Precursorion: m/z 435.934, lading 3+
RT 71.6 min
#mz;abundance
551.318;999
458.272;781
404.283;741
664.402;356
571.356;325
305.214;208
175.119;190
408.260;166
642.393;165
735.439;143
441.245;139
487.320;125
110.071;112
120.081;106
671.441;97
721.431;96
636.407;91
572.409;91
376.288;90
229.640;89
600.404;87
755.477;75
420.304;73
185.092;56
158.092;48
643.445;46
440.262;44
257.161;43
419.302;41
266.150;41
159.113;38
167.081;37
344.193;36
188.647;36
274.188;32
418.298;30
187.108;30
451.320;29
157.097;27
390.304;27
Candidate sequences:
- [TMTpro]-VM[Oxidation]LALPSVR - very high, 99%
Molecular formula: C52[13C]7H105N13[15N]2O15S
Bond coverage: 7 of 8
Assignments: 175.119 y1 +R, 274.188 y2 +V, 458.272 y4 +PS, 229.640 y4++, 571.356 y5 +L, 642.393 y6 +A, 755.477 y7 +L, 404.283 b1 +[TMTpro]-V, 551.318 b2 +M[Oxidation], 664.402 b3 +L, 735.439 b4 +A, 158.092 y1-NH3, 257.161 y2-NH3, 344.193 y3-NH3, 440.262 y4-H2O, 441.245 y4-NH3, 487.320 b2-CH4SO, 600.404 b3-CH4SO, 671.441 b4-CH4SO, 376.288 a1, 636.407 a3, 157.097 int PS-CO, 159.113 int SV-CO, 167.081 int PS-H2O, 185.092 int PS, 187.108 int SV, 305.214 whole tag

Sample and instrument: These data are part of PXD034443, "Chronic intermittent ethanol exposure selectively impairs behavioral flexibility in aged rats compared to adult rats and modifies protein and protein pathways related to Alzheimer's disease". The sample analysed here came from Rattus norvegicus. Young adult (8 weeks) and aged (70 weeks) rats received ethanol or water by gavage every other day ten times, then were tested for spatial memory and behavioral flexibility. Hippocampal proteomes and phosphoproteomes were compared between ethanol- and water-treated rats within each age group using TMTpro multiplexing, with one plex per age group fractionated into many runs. The sample: material: hippocampus; time: aged (70 weeks old at start); tmt mix: ethanol gavage and water gavage rats; fraction: 15. The proteins had been digested by trypsin. The instrument in this experiment was Q Exactive HF.